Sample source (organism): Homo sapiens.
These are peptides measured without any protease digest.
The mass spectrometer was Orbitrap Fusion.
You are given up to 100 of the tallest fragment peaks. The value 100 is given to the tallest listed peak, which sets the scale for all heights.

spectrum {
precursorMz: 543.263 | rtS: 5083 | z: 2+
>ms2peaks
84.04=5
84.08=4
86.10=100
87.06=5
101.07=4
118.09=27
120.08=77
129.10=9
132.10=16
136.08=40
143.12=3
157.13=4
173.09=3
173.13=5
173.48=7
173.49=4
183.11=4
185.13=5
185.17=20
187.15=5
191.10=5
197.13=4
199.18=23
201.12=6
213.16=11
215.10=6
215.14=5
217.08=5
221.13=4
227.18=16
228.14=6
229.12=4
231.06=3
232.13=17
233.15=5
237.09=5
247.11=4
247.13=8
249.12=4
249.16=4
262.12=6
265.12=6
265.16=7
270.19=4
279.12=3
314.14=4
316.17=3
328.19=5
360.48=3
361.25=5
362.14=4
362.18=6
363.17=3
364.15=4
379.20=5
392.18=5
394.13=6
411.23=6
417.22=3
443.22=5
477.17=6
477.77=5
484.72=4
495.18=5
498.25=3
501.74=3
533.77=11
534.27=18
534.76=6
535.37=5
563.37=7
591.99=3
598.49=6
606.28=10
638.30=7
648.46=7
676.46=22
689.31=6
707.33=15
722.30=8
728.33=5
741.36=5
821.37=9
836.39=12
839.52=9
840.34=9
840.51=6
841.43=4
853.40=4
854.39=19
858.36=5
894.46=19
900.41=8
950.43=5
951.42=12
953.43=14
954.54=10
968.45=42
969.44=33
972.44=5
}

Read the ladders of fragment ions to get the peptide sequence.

A precursor at m/z 543.263 with charge 2+ means a neutral mass of 1084.511 Da.

y series, read from the C-terminus, starting from water plus a proton (19.018):
y1 118.09: +99.07 = V
y2 232.13: +114.04 = N
y3 379.20: +147.07 = F
y ion 972.44: +593.24 = a stretch of undetermined residues
Going from the last y ion to the whole peptide (MH+): 113.08 = L/I

b ions, from the N-terminus, starting at a proton (1.007):
b2 213.16: +212.15 = maybe L/I + V; order not shown
b3 328.19: +115.03 = D
b4 443.22: +115.03 = D
b5 606.28: +163.06 = Y
b6 707.33: +101.05 = T
b7 854.39: +147.06 = F
b8 968.45: +114.06 = N
Last b ion to whole peptide (MH+, less water): 99.06 = V

Between the cleavages of b 213.16 and y 972.44, by the precursor mass: 99.07 = V

The peptide LVDDYTFNV is the match, with a theoretical mass of 1084.508 Da. Caveat: nothing in these steps tells L from I.

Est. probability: 0.99
Assigned peaks: 86.10 (Imm-L/I); 120.08 (Imm-F); 968.45 (b8); 136.08 (Imm-Y); 118.09 (y1); 185.17 (a2); 854.39 (b7); 534.27 (precursor-H2O^2); 232.13 (y2); 707.33 (b6); 951.42 (b8-NH3); 836.39 (b7-H2O); 213.16 (b2); 606.28 (b5); 265.12 (int. YT); 215.10 (y2-NH3); 394.13 (int. DDY); 689.31 (b6-H2O); 534.76 (precursor-NH3^2); 362.18 (y3-NH3); 262.12 (int. FN); 443.22 (b4); 328.19 (b3); 87.06 (Imm-N); 495.18 (int. DDYT); 950.43 (b8-H2O); 972.44 (y8); 379.20 (y3); 247.11 (int. YT-H2O); 221.13 (int. TF-CO); 249.12 (int. TF); 231.06 (int. DD); 363.17 (int. TFN)
Probably co-isolated: RLPPVLYDI, 2+, precursor 543.32. Ions: 132.10 (y1); 247.13 (y2); 270.19 (b2); 563.37 (b5); 676.46 (b6); 839.52 (b7); 954.54 (b8)